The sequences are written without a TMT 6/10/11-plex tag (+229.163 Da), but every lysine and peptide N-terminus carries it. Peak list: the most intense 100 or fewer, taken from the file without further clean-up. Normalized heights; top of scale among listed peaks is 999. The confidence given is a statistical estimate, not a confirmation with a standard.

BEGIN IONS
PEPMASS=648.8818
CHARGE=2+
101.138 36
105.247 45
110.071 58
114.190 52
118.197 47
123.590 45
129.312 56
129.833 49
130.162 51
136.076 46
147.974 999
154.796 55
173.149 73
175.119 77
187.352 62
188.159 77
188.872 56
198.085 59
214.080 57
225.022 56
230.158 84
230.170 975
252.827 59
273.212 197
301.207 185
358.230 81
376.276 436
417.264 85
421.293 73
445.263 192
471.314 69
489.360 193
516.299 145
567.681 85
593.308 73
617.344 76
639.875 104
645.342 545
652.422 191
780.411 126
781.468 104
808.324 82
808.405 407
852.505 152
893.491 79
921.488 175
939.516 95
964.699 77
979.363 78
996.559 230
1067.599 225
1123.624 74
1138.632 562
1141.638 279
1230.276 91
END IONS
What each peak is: 136.076 = imm(Y), 230.170 = tag ion, 273.212 = a1+, 301.207 = b1+, 358.230 = b2+, 376.276 = y1+, 417.264 = a3+, 445.263 = b3+, 489.360 = y2+, 516.299 = b4+, 617.344 = a5+, 639.875 = prec-H2O++, 645.342 = b5+, 652.422 = y3+, 780.411 = a6+, 781.468 = y4+, 808.405 = b6+, 852.505 = y5+, 893.491 = a7+, 921.488 = b7+, 996.559 = y7+
Match: AGSAEYLK
Estimated confidence: 99%
Elemental formula: C53[13C]8H99N11[15N]2O17
Error: -0.0 ppm
Cleavages seen: 7 of 7
Precursor neutral mass: 1295.749 Da

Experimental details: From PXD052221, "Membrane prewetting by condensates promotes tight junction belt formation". Species of origin: Canis lupus familiaris. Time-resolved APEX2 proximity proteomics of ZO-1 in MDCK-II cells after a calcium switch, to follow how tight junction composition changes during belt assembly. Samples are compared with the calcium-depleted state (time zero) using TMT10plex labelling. The sample: strain: MDCK-II. Protease: trypsin. Instrument for these spectra: Orbitrap Fusion Lumos.